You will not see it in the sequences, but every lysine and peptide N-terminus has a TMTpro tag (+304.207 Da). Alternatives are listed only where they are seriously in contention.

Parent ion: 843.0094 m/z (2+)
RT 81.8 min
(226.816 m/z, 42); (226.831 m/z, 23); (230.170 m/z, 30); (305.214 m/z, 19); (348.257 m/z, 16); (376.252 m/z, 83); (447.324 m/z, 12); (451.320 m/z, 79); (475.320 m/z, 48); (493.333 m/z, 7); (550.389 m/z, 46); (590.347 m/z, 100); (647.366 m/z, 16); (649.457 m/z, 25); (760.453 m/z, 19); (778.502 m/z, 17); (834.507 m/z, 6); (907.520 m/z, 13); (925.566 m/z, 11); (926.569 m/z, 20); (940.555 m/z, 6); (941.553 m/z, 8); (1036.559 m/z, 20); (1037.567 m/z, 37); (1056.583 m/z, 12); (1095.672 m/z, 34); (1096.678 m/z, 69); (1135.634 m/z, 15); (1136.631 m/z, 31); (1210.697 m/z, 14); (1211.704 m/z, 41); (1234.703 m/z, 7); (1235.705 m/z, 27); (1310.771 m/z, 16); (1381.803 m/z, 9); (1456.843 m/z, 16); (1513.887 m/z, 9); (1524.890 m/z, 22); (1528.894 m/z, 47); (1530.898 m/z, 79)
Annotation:
451.320,y1+
550.389,y2+
649.457,y3+
778.502,y4+
925.566,y5+
1095.672,y7+
1210.697,y8+
376.252,b1+
475.320,b2+
590.347,b3+
647.366,b4+
760.453,b5+
907.520,b6+
1036.559,b7+
1135.634,b8+
1234.703,b9+
348.257,a1+
447.324,a2+
305.214,whole tag
Best candidate: AVN[Deamidated]GLFEVVK
Estimated probability: 0.99
Also possible: none close
PTMs: deamidation on N3 | Molecular formula: C66[13C]14H131N13[15N]4O21 | Precursor error: -0.8 ppm | Backbone bonds with an ion: 9 of 9 | Precursor neutral mass: 1684.004 Da | Order taken from the database: none

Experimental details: Peptides were produced with trypsin as the protease. Analysis was carried out on Orbitrap Fusion Lumos.